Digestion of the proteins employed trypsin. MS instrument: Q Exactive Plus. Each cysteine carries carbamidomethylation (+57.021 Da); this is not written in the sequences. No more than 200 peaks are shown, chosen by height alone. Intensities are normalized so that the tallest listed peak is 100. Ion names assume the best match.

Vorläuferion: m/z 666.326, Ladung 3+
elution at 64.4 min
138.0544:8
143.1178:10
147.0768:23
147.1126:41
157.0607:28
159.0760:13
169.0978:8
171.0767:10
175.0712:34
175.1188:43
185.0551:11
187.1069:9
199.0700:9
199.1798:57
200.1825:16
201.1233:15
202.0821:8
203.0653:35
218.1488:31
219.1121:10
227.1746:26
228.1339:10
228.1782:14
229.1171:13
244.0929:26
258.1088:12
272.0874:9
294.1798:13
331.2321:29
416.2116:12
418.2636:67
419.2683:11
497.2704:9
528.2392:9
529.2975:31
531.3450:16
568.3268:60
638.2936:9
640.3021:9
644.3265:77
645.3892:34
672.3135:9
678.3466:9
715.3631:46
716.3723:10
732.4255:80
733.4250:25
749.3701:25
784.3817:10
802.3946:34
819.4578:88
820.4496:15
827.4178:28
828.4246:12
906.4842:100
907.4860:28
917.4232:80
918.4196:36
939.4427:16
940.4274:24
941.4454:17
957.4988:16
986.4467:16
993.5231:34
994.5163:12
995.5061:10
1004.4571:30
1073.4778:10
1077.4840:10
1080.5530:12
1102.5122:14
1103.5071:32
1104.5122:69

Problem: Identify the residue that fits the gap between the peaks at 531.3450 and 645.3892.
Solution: The residue mass of asparagine (N) is 114.0429, which matches the gap of 114.0442.

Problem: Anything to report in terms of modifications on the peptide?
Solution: Modifications to report: none.

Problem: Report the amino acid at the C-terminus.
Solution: K, lysine.

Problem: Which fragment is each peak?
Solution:
y1 147.11
y2 218.15
y3 331.23
y4 418.26
y5 531.35
y6 645.39
y7 732.43
y8 819.46
y9 906.48
y10 993.52
y10²⁺ 497.27
y11 1080.55
b4 416.21
b5 529.30
b6 644.33
b7 715.36
b8 802.39
b9 917.42
b10 1004.46
y2-NH3 201.12
b8-H2O 784.38
b10-H2O 986.45
b11-H2O 1073.48
int(SS-CO) 147.08
int(SS-H2O) 157.06
int(SA) 159.08
int(SS) 175.07
int(SD-H2O) 185.06
int(SN) 202.08
int(SD) 203.07
int(NL) 228.13
int(LD) 229.12
y4 M+1 419.27
b7 M+1 716.37
y7 M+1 733.43
y9 M+1 907.49
b9 M+1 918.42

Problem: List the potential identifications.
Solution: KSAELDASDSSSSSNLSLAK [0.99]

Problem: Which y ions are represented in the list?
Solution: y1, y2, y3, y4, y5, y6, y7, y8, y9, y10 and y11.